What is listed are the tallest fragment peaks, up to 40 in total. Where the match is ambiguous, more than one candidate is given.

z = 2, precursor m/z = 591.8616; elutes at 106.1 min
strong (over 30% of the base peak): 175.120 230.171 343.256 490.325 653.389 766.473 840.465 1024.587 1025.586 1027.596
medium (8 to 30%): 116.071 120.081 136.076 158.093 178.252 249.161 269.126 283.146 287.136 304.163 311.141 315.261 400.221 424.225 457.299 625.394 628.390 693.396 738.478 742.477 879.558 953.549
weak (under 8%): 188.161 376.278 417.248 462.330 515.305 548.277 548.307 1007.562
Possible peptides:
1) [TMT6plex]-LFYIIER: 0.99
Modified residues: a TMT 6/10/11-plex tag on the N-terminus
Monoisotopic mass: 1181.7011 Da
Mass error: +6.3 ppm
Share of listed intensity explained: 71%
Neutral mass: 1181.709 Da
Annotated peaks: {"230.171": "whole tag", "653.389": "b3", "175.120": "y1", "766.473": "b4", "490.325": "b2", "343.256": "b1", "840.465": "y6", "315.261": "a1", "625.394": "a3", "136.076": "immonium Y", "424.225": "int FYI", "879.558": "b5", "311.141": "int FY", "283.146": "int FY-28", "287.136": "y2-17", "120.081": "immonium F", "693.396": "y5", "158.093": "y1-17", "738.478": "a4", "400.221": "y3-17", "304.163": "y2", "462.330": "a2", "417.248": "y3"}

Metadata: Biological source: Desulfitobacterium hafniense DCB-2. Recorded for this sample: strain: DCB-2; material: cells; extract: OFF-Gel peptide fraction; fraction: 07. The digestion used trypsin. The peptide ions were fragmented by HCD; the mass spectrometer was Orbitrap Fusion Lumos.